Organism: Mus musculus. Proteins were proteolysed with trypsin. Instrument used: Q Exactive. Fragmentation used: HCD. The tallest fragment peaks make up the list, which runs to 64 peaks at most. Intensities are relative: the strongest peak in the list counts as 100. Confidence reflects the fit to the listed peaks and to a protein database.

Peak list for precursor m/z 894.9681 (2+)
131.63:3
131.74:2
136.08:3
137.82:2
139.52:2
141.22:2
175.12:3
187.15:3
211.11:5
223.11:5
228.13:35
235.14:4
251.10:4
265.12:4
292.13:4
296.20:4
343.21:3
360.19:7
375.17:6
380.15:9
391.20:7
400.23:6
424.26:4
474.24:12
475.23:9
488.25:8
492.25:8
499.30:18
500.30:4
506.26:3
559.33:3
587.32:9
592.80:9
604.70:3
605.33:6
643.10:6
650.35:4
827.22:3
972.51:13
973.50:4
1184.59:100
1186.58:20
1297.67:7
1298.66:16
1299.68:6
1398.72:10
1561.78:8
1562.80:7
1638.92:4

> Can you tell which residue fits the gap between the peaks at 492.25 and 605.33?
With a residue mass of 113.08, leucine or isoleucine (L/I) matches the gap of 113.08.

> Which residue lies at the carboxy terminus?
Arginine, symbol R.

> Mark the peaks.
175.12	y(1) +R
400.23	y(4) +GPA
499.30	y(5) +V
972.51	y(10)
1184.59	y(12) +PD
592.80	y(12)(2+)
1297.67	y(13) +L
1398.72	y(14) +T
1561.78	y(15) +Y
228.13	b(2) +VQ
391.20	b(3) +Y
492.25	b(4) +T
605.33	b(5) +L
211.11	b(2)-NH3
474.24	b(4)-H2O
587.32	b(5)-H2O
265.12	internal-YT
292.13	internal-QY
506.26	internal-QYTL
136.08	immonium Y

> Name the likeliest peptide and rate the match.
1) VQYTLPDGSTLDVGPAR, very strong

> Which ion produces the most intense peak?
Assignment for m/z 1184.59: y(12), i.e. the last 12 residues (PDGSTLDVGPAR), charge 1+.

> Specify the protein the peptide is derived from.
Beta-centractin (Actr1b, Q8R5C5), residues 239 to 255.

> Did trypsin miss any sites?
No missed cleavages.